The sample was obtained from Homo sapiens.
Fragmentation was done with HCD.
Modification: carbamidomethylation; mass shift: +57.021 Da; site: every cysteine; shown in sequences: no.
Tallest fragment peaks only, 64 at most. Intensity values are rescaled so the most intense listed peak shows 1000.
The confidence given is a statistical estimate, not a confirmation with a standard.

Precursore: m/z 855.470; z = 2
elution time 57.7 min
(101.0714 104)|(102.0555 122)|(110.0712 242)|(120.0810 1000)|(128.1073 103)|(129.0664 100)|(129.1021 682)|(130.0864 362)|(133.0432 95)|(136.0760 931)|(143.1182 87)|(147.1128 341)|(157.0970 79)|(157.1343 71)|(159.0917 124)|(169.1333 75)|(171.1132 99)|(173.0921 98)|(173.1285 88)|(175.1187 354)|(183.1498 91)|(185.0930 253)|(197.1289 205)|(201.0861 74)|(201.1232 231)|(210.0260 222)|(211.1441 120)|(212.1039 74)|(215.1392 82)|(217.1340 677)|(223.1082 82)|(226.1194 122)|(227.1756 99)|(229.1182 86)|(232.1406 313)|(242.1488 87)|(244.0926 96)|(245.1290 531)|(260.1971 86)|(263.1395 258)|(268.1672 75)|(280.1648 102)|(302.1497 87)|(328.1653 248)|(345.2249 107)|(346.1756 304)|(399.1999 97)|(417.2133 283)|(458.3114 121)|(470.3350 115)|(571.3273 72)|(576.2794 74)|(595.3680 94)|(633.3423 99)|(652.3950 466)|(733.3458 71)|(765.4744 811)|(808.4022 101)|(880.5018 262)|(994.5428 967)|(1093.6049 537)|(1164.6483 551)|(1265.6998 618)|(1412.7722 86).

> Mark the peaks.
- y1 +R, 175.1187
- y2 +G, 232.1406
- y3 +L, 345.2249
- y4 +L, 458.3114
- y5 +H, 595.3680
- y6 +G, 652.3950
- y7 +L, 765.4744
- y8 +D, 880.5018
- y9 +N, 994.5428
- y10 +V, 1093.6049
- y11 +A, 1164.6483
- y12 +T, 1265.6998
- y13 +F, 1412.7722
- b2 +IS, 201.1232
- b3-H2O, 280.1648
- a2, 173.1285
- internal-AV-CO, 143.1182
- internal-SP-CO, 157.0970
- internal-AV, 171.1132
- internal-TA, 173.0921
- internal-SP, 185.0930
- internal-PF-CO, 217.1340
- internal-LL, 227.1756
- internal-DL, 229.1182
- internal-PF, 245.1290
- internal-PFT-H2O, 328.1653
- internal-PFT, 346.1756
- internal-PFTA, 417.2133
- H immonium, 110.0712
- F immonium, 120.0810

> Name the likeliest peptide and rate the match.
  ISPFTAVNDLGHLLGR (confidence 99%)

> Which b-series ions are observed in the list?
b2.

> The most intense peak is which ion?
The peak at m/z 120.0810 belongs to F immonium, i.e. the immonium ion of phenylalanine.

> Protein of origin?
Arginine-hydroxylase NDUFAF5, mitochondrial (NDUFAF5, Q5TEU4), residues 216 to 231.